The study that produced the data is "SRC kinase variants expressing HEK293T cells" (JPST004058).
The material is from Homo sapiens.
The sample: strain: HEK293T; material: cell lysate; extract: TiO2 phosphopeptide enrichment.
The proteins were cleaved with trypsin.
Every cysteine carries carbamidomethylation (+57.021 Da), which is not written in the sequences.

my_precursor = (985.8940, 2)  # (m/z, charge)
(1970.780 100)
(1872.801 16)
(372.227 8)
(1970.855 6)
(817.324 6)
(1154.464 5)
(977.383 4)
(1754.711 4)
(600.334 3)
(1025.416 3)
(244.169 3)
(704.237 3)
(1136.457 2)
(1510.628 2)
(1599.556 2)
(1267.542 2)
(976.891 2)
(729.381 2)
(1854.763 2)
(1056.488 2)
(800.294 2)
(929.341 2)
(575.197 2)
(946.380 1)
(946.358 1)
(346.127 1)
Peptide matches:
1) SEEDNEIES(ph)EEEVQPK | 0.99
Modified residues: phosphorylation on S9; Elemental formula: C76H120N19O40P; Monoisotopic mass: 1969.7678 Da; Error: +2.9 ppm; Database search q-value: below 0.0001; Protein: DNA mismatch repair protein Msh6 (MSH6, P52701); Location: 219-234; Taxon: Homo sapiens; Precursor neutral mass: 1969.773 Da; Residues the ladder does not order: S1-E2, S9-E10, E12-V13, P15-K16
Peak assignments: 244.169 y2; 372.227 y3; 600.334 y5; 729.381 y6; 1025.416 y8; 1154.464 y9; 1267.542 y10; 1510.628 y12; 1754.711 y14; 346.127 b3; 575.197 b5; 704.237 b6; 817.324 b7; 946.358 b8; 1599.556 b13; 1056.488 y9-H3PO4; 1136.457 y9-H2O; 800.294 b7-NH3; 929.341 b8-NH3; 976.891 p-H2O++; 977.383 p-NH3++; 1970.780 p